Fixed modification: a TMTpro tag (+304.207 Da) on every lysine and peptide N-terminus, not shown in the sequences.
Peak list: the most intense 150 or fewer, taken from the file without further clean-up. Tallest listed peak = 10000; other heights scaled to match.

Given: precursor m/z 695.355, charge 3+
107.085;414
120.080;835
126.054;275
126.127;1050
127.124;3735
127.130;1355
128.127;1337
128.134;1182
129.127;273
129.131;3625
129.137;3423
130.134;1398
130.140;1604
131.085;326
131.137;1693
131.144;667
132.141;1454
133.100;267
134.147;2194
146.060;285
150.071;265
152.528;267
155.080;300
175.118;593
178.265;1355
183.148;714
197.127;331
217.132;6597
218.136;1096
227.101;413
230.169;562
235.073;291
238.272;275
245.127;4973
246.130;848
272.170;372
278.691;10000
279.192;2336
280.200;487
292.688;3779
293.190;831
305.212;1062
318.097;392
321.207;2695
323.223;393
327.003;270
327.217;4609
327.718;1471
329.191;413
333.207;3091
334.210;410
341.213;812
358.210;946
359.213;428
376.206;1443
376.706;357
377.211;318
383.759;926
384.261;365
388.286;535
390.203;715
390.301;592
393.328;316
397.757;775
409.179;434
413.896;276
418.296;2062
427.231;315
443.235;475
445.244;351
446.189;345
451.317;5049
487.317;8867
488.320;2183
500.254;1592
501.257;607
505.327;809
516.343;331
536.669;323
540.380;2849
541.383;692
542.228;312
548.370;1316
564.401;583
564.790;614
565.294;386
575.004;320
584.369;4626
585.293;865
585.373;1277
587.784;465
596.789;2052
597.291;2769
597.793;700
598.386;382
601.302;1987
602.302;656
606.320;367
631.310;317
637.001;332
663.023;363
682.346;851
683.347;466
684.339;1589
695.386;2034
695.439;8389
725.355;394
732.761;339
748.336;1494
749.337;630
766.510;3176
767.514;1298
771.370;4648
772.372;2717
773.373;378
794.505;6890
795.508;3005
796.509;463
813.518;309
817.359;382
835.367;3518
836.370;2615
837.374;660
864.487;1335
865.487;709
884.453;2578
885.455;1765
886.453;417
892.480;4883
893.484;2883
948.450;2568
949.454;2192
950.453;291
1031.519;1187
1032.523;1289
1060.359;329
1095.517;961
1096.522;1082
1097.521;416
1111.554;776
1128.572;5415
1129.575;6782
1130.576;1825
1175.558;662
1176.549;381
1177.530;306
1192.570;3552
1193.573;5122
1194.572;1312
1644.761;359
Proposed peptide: IS(+79.97)PPLPFLSM(+15.99)TGNGPR
Confidence: 0.98
Elemental formula: C84[13C]7H148N21[15N]2O28PS; Explained intensity: 61%; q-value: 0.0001; Observed mass: 2083.043 Da; Order taken from the database: P4-L5
Matched peaks: 120.080 [immonium F], 126.127 [reporter], 127.124 [reporter], 127.130 [reporter], 128.127 [reporter], 128.134 [reporter], 129.127 [reporter], 129.131 [reporter], 129.137 [reporter], 130.134 [reporter], 130.140 [reporter], 131.137 [reporter], 131.144 [reporter], 132.141 [reporter], 134.147 [reporter], 175.118 [y1+], 272.170 [y2+], 305.212 [intact tag], 329.191 [y3+], 358.210 [internal LPF], 359.213 [internal LPF M+1], 390.301 [a1+], 409.179 [y8-H2O++], 418.296 [b1+], 443.235 [y4+], 445.244 [internal PFLS], 487.317 [b2-H3PO4+], 488.320 [b2-H3PO4+ M+1], 500.254 [y5+], 501.257 [y5+ M+1], 564.790 [y11-CH4SO++], 565.294 [y11-CH4SO++ M+1], 584.369 [b3-H3PO4+], 585.293 [b2+], 585.373 [b3-H3PO4+ M+1], 587.784 [y11-H2O++], 596.789 [y11++], 597.291 [y11++ M+1], 597.793 [y11++ M+2], 601.302 [y6+], 602.302 [y6+ M+1], 682.346 [b3+], 683.347 [b3+ M+1], 684.339 [y7-CH4SO+], 748.336 [y7+], 749.337 [y7+ M+1], 771.370 [y8-CH4SO+], 772.372 [y8-CH4SO+ M+1], 773.373 [y8-CH4SO+ M+2], 794.505 [b5-H3PO4+], 795.508 [b5-H3PO4+ M+1], 796.509 [b5-H3PO4+ M+2], 817.359 [y8-H2O+], 835.367 [y8+], 836.370 [y8+ M+1], 837.374 [y8+ M+2], 864.487 [a5+], 865.487 [a5+ M+1], 884.453 [y9-CH4SO+], 885.455 [y9-CH4SO+ M+1], 886.453 [y9-CH4SO+ M+2], 892.480 [b5+], 893.484 [b5+ M+1], 948.450 [y9+], 949.454 [y9+ M+1], 950.453 [y9+ M+2], 1031.519 [y10-CH4SO+], 1032.523 [y10-CH4SO+ M+1], 1095.517 [y10+], 1096.522 [y10+ M+1], 1097.521 [y10+ M+2], 1128.572 [y11-CH4SO+], 1129.575 [y11-CH4SO+ M+1], 1130.576 [y11-CH4SO+ M+2], 1192.570 [y11+], 1193.573 [y11+ M+1], 1194.572 [y11+ M+2]

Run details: Phosphoproteomics runs (pSer/pThr/pTyr) of TMT-labelled multiplexed samples, acquired in several TMT batches, each fractionated before LC-MS. Sample conditions: fraction: 7. Digestion of the proteins employed trypsin. The peptide ions were fragmented by HCD.